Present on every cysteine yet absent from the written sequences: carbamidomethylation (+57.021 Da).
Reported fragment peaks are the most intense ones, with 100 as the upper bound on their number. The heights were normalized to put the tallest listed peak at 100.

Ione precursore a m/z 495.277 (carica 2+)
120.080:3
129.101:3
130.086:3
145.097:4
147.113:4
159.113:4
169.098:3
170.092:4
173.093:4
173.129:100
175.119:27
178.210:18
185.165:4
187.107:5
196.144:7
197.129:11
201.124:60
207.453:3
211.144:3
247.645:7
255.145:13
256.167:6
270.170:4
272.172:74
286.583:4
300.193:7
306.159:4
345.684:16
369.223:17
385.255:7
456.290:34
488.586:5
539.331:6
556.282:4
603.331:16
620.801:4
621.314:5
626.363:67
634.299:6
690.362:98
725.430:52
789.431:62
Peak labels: {"159.113": "VS-CO internal", "169.098": "VS-H2O internal", "173.129": "a2", "175.119": "y1", "187.107": "VS internal", "201.124": "b2", "211.144": "IP internal", "255.145": "y2-NH3", "272.172": "y2", "300.193": "b3", "345.684": "y6++", "385.255": "y3", "456.290": "y4", "539.331": "y5-CH4SO", "603.331": "y5", "626.363": "y6-CH4SO", "690.362": "y6", "725.430": "y7-CH4SO", "789.431": "y7"}
Suggested sequence: SLVSM(ox)AIPR, 99%
PTMs: oxidation on M5
Calculated monoisotopic mass: 988.5376 Da
Share of listed intensity explained: 83%
Bonds covered: 7 of 8
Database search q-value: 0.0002
Order not fixed by the main ion series: S1-L2

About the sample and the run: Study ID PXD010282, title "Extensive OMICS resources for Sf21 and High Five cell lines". The study covers Spodoptera frugiperda and Trichoplusia ni. Sample conditions: strain: High Five; material: cells; extract: tryptic peptides, high pH reversed-phase prefractionated; method: MaxQuant Andromeda peak list, HCD FTMS. Digestion was done with trypsin. Note that fragments of known charge are reported as if singly charged.